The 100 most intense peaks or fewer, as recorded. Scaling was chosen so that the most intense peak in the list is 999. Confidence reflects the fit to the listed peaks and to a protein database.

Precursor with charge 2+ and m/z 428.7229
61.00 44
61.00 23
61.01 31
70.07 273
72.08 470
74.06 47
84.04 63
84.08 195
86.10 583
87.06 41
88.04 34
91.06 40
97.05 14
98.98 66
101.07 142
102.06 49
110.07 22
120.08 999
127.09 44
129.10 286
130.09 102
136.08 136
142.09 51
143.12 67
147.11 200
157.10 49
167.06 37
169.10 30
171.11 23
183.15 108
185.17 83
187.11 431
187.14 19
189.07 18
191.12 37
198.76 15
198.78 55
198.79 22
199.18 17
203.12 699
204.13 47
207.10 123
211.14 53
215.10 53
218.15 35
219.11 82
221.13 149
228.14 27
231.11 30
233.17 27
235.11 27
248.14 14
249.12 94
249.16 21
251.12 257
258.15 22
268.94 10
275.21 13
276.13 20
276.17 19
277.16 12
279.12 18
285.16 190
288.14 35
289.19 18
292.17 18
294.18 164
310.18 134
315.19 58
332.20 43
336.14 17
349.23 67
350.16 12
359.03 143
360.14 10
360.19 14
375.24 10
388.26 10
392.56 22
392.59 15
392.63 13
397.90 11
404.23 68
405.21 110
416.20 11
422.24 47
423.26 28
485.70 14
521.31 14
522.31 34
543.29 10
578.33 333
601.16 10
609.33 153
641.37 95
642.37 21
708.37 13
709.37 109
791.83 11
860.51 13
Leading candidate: FMGVQFK
Certainty: 0.99
Formula: C41H61N9O9S
Monoisotopic mass: 855.4313 Da
Cleavages seen: 6 of 6
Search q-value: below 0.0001
From protein: Flagellar filament outer layer protein FlaA (FUT82_03550, A0A0B7GV46)
Protein positions: 83-89
Stretches of unproven order: none
Labelled peaks: 72.08 Imm-V, 84.04 Imm-Q-NH3, 84.08 Imm-K-NH3, 101.07 Imm-Q, 120.08 Imm-F, 129.10 y(1)-H2O, 130.09 y(1)-NH3, 147.11 y(1), 251.12 a(2), 276.17 y(2)-H2O, 277.16 y(2)-NH3, 279.12 b(2), 285.16 int GVQ, 288.14 int MGV, 294.18 y(2), 336.14 b(3), 404.23 y(3)-H2O, 405.21 y(3)-NH3, 416.20 int MGVQ, 422.24 y(3), 521.31 y(4), 578.33 y(5), 709.37 y(6)

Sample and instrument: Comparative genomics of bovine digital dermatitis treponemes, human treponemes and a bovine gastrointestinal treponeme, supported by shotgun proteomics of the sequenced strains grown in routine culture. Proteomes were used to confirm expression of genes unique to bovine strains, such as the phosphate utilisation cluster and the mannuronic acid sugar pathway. Experimental condition: organism: Treponema phagedenis; material: cell pellet. Protease: trypsin. Which instrument? Q Exactive.